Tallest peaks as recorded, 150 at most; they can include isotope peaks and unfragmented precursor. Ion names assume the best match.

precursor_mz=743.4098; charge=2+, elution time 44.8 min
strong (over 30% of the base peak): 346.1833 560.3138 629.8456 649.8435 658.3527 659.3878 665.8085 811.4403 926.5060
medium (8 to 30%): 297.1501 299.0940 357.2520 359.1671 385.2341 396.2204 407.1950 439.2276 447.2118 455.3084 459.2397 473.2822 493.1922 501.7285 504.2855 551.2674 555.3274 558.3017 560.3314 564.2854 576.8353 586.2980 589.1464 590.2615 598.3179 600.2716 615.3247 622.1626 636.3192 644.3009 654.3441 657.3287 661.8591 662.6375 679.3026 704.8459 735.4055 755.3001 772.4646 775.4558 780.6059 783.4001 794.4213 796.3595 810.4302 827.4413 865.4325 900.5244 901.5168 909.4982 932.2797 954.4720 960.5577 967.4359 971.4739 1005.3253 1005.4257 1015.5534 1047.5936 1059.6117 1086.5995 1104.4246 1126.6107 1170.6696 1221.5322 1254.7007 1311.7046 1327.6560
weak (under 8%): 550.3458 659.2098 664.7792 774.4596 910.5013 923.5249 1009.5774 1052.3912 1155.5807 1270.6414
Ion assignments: 346.1833 [y3] | 560.3138 [y5] | 659.3878 [y6] | 772.4646 [y7] | 900.5244 [y8] | 1047.5936 [y9] | 629.8456 [y11²⁺] | 658.3527 [y12²⁺] | 439.2276 [b5] | 586.2980 [b6] | 827.4413 [b8] | 926.5060 [b9] | 1311.7046 [b13] | 649.8435 [y12-NH3²⁺] | 558.3017 [a6]
Top hit: GLGPNFQIVTLNGR
Reliability: secure
Next best: nothing close
Modifications: none; Share of listed intensity explained: 29%; Bonds covered: 9 of 13; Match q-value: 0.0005; Protein match: TonB-dependent receptor (CCNA_01189, A0A0H3C7B9); Protein's organism: Caulobacter vibrioides; Stretches of unproven order: G1-L2, P4-N5, T10-L11, N12-G13

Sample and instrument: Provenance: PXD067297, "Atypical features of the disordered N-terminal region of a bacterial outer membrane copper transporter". In terms of species, the sample is from Caulobacter vibrioides NA1000. Experimental condition: strain: NA1000; medium: PYE. Enzymatic digestion was performed using trypsin. The peptides were measured on timsTOF Pro.